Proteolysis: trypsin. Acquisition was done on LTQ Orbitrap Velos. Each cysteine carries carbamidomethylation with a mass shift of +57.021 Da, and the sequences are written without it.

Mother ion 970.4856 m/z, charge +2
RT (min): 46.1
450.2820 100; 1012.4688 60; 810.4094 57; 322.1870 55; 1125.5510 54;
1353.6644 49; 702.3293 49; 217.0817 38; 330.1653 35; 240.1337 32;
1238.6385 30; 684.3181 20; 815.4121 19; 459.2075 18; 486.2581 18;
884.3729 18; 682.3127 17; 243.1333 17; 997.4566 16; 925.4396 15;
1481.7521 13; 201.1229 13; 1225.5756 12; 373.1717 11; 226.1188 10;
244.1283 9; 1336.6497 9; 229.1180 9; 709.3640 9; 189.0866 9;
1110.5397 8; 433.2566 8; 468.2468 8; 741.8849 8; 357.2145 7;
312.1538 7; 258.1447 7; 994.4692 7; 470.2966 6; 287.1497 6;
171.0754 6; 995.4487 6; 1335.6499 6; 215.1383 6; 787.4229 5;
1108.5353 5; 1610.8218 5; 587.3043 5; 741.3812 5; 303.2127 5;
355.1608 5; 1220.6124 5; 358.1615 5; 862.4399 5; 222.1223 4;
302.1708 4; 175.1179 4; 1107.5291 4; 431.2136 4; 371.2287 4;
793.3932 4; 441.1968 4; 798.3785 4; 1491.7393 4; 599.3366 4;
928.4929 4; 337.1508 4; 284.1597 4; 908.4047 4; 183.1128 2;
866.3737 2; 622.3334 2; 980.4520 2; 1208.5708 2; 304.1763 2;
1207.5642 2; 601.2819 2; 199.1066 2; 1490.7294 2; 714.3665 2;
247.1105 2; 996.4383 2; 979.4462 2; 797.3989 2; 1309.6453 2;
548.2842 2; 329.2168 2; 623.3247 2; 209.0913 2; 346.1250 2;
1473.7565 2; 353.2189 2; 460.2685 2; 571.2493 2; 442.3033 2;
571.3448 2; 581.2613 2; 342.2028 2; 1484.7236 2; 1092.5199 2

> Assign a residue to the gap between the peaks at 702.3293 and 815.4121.
The interval measures 113.0828 and matches leucine or isoleucine (L/I), residue mass 113.0841.

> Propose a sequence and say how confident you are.
TDLEKDIISDTSGDFRK
Posterior probability: 0.99

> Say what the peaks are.
303.21 -> y2+; 450.28 -> y3+; 622.33 -> y5+; 709.36 -> y6+; 810.41 -> y7+; 925.44 -> y8+; 1012.47 -> y9+; 1125.55 -> y10+; 1238.64 -> y11+; 1353.66 -> y12+; 1481.75 -> y13+; 741.38 -> y13++; 862.44 -> y15++; 217.08 -> b2+; 330.17 -> b3+; 459.21 -> b4+; 587.30 -> b5+; 702.33 -> b6+; 815.41 -> b7+; 928.49 -> b8+; 433.26 -> y3-NH3+; 548.28 -> y4-NH3+; 908.40 -> y8-NH3+; 995.45 -> y9-NH3+; 1108.54 -> y10-NH3+; 1220.61 -> y11-H2O+; 1335.65 -> y12-H2O+; 1336.65 -> y12-NH3+; 312.15 -> b3-H2O+; 441.20 -> b4-H2O+; 684.32 -> b6-H2O+; 797.40 -> b7-H2O+; 798.38 -> b7-NH3+; 189.09 -> a2+; 302.17 -> a3+; 431.21 -> a4+; 787.42 -> a7+; 183.11 -> internal-IS-H2O; 201.12 -> internal-IS; 215.14 -> internal-LE-CO; 229.12 -> internal-DL; 240.13 -> internal-EK-H2O; 243.13 -> internal-LE; 244.13 -> internal-KD; 258.14 -> internal-EK; 304.18 -> internal-FR; 342.20 -> internal-DII; 353.22 -> internal-LEK-H2O; 355.16 -> internal-EKD-H2O; 357.21 -> internal-KDI; 358.16 -> internal-DLE; 371.23 -> internal-LEK; 373.17 -> internal-EKD; 470.30 -> internal-KDII; 486.26 -> internal-DLEK; 741.88 -> y13++ iso1